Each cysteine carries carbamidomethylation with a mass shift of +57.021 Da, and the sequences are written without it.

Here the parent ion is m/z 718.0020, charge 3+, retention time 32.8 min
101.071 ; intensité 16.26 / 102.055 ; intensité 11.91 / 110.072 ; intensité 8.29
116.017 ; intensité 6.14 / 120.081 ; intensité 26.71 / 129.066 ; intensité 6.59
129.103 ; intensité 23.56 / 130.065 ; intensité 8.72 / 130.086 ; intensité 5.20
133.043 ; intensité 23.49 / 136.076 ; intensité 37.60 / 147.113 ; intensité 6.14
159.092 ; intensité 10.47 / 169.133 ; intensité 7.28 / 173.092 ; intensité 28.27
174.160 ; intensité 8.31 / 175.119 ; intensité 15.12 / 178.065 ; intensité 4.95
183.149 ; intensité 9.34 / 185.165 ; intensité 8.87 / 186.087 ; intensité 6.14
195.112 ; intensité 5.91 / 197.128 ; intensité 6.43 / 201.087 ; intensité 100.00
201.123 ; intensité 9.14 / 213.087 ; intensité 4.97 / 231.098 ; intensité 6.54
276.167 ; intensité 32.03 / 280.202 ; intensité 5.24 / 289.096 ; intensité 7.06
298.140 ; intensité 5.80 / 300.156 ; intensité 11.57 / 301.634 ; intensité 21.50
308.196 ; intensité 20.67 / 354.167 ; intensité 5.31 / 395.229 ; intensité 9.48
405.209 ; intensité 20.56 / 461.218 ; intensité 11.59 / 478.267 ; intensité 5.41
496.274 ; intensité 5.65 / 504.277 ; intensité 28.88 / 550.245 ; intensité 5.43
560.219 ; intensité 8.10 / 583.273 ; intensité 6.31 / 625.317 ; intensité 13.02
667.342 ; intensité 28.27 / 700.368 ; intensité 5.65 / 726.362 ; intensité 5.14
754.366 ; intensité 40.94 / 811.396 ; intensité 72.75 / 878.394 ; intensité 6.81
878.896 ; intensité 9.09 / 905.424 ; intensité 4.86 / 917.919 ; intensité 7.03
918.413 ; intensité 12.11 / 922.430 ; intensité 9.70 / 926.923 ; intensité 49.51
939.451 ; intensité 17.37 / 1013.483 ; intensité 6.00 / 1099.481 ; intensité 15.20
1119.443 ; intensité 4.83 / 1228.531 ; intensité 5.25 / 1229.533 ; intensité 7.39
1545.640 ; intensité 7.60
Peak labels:
ion	m/z
imm. Q	101.07
imm. E	102.06
imm. C(cam)	133.04
imm. Y	136.08
VP-CO internal	169.13
a2+	173.09
y1+	175.12
QG internal	186.09
PP internal	195.11
VP internal	197.13
b2+	201.09
IS internal	201.12
TE-H2O internal	213.09
TE internal	231.10
y2+	276.17
CQ internal	289.10
b3+	300.16
PPI internal	308.20
PPIS internal	395.23
y3+	405.21
PPIST internal	496.27
y4+	504.28
y9++	550.25
PPISTE internal	625.32
y5+	667.34
y6+	754.37
y7+	811.40
y15++	878.39
y15++ isotope	878.90
y16-H2O++	917.92
y16-NH3++	918.41
y8-NH3+	922.43
y16++	926.92
y8+	939.45
y9+	1099.48
y10+	1228.53
y10+ isotope	1229.53
y13+	1545.64
Matches:
1. AEVPPISTEECQGSYVETR (99%)
Mods: only the fixed ones
Elemental formula: C90H142N24O35S
Calculated mass: 2150.9790 Da
Protein: Plasma kallikrein B1 isoform X1 (klkb1.L, A0A8J1M5A3)
Observed mass: 2150.984 Da
Order not shown by the fragments: A1-E2, P5-I6, S7-E9

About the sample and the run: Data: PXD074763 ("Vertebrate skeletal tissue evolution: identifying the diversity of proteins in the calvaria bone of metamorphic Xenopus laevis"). Sample organism: Xenopus laevis. The digest was prepared with trypsin. Instrument: Q Exactive HF-X; fragmentation: HCD.